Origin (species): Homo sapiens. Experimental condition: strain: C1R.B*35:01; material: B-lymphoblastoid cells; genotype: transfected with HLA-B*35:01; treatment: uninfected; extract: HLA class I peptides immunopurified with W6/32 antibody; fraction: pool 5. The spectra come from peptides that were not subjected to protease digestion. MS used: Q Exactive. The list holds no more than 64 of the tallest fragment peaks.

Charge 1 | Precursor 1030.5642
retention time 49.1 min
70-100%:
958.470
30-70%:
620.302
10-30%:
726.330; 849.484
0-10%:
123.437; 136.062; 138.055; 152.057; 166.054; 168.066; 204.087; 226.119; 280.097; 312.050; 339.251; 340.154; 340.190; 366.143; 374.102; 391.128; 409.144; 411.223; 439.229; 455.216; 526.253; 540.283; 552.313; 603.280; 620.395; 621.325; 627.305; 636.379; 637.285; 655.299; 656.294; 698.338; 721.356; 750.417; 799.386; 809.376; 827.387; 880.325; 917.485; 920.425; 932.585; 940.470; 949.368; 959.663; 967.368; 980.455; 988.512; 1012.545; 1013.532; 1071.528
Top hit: IPVTPQNVY 99%
Modified residues: none; Monoisotopic mass: 1029.5495 Da; Explained intensity: 24%; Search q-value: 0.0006; Observed mass: 1029.557 Da; Stretches of unproven order: P2-V3, P5-Q6
Peaks accounted for:
m/z 620.302: y5
m/z 721.356: y6 +T
m/z 917.485: y8 +PV
m/z 636.379: b6
m/z 750.417: b7 +N
m/z 849.484: b8 +V
m/z 603.280: y5-NH3
m/z 1012.545: prec-H2O
m/z 1013.532: prec-NH3
m/z 439.229: internal-PQNV